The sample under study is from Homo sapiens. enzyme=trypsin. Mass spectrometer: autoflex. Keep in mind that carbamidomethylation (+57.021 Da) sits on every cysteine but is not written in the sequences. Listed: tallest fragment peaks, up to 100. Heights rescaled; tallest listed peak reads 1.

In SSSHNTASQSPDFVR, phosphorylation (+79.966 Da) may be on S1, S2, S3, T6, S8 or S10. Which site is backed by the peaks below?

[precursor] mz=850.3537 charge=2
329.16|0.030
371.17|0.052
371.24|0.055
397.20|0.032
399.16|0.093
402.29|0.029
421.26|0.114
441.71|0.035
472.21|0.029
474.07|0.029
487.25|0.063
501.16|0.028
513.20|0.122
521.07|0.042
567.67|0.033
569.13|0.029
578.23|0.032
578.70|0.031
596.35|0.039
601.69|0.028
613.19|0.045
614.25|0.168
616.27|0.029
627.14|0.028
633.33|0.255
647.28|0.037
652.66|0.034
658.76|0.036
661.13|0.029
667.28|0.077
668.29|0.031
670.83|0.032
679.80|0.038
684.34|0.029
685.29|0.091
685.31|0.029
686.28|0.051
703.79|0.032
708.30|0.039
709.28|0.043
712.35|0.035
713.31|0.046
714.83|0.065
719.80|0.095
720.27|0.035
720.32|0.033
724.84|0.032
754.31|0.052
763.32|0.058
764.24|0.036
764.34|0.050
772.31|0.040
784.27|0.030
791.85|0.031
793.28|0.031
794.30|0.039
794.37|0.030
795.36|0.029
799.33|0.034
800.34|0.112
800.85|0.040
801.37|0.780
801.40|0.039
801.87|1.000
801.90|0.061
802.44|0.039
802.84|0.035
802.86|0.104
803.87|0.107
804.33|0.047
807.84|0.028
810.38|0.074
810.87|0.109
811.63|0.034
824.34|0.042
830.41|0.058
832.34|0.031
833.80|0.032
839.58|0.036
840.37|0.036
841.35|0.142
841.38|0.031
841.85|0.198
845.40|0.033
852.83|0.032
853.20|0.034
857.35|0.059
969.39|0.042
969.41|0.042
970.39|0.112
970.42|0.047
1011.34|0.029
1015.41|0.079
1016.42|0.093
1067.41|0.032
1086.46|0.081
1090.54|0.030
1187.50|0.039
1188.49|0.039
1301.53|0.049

Judged by b8 at 772.31 and y6 at 800.34, the fit is to S10 and not to S8. A fit to b6 at 614.25, b7 at 685.29 and y6 at 800.34 is obtained with S10 and not with T6. It is S10, and not S3, that fits b5 at 513.20, b6 at 614.25 and y6 at 800.34. Site assignment: S10 (SSSHNTASQS[+79.9663]PDFVR).

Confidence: 0.99
Explained peaks: 421.26 y3 +FVR | 633.33 y5 +PD | 800.34 y6 +S[+79.9663] | 1015.41 y8 +SQ | 1086.46 y9 +A | 1187.50 y10 +T | 1301.53 y11 +N | 719.80 y12^2 +H | 763.32 y13^2 +S | 399.16 b4 | 513.20 b5 +N | 614.25 b6 +T | 685.29 b7 +A | 772.31 b8 +S | 830.41 y7-H3PO4 | 670.83 y12-H3PO4^2 | 667.28 b7-H2O | 754.31 b8-H2O | 969.39 b10-H3PO4 | 801.37 p-H3PO4^2 | 841.35 p-H2O^2 | 841.85 p-NH3^2 | 801.87 p-H3PO4^2 iso1 | 1016.42 y8 iso1